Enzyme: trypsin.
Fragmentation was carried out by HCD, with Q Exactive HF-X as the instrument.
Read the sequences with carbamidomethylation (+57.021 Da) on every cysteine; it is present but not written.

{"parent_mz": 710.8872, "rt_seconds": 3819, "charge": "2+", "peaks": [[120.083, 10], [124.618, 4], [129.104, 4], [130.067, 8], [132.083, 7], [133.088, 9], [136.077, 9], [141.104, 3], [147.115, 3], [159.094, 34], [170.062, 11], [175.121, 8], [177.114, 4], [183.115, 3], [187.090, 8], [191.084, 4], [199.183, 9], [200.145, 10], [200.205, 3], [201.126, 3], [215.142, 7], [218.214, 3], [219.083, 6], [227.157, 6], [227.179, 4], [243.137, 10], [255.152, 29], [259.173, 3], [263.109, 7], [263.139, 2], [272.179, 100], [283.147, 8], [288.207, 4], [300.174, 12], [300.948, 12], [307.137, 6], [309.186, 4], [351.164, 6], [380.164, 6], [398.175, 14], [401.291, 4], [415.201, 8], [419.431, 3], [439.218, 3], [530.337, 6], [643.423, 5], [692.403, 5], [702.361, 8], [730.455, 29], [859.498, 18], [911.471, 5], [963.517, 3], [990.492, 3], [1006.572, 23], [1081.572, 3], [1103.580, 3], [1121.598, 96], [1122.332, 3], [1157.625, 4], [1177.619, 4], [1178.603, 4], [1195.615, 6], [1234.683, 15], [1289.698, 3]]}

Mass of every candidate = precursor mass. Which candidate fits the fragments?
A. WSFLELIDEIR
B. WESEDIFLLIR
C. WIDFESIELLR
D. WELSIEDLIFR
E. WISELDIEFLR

Answer: C (WIDFESIELLR).

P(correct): 0.99
Peak labels: {"F immonium": 120.083, "W immonium": 159.094, "y1": 175.121, "int SI-H2O": 183.115, "int LL-CO": 199.183, "int SI": 201.126, "int IE-CO": 215.142, "int LL": 227.179, "int IE": 243.137, "a2": 272.179, "y2": 288.207, "b2": 300.174, "y3": 401.291, "b3": 415.201, "y4": 530.337, "y5": 643.423, "y6": 730.455, "y7": 859.498, "y8": 1006.572, "y9-H2O": 1103.580, "y9": 1121.598, "y10": 1234.683}